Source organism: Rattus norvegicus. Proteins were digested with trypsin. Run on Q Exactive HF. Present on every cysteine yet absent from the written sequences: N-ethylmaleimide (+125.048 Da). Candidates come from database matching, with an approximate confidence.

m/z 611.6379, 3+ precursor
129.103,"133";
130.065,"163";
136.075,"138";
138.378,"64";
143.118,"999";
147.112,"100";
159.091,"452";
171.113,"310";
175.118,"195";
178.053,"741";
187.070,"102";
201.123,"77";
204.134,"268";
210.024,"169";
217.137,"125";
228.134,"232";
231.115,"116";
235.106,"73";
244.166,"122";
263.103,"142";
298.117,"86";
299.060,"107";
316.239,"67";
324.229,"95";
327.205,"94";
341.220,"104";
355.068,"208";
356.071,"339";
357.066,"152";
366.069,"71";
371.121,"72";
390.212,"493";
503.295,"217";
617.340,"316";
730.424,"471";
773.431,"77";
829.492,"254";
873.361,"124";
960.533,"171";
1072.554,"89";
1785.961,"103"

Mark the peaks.
y1-H2O at 129.10; a2 at 143.12; y1 at 147.11; immonium W at 159.09; b2 at 171.11; int GE at 187.07; int LS at 201.12; y2 at 204.13; int LN at 228.13; int MV at 231.12; int VLN at 327.21; int LNI at 341.22; y3 at 390.21; y4 at 503.30; y5 at 617.34; y6 at 730.42; y7 at 829.49; y8 at 960.53

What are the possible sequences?
GLSDGEWQMVLNIWGK
Assignment confidence: high
Competing matches: none found

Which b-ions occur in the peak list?
b2.

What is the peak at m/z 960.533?
m/z 960.533: y8, the last 8 residues (MVLNIWGK), charge 1+.

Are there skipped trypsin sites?
Zero missed sites.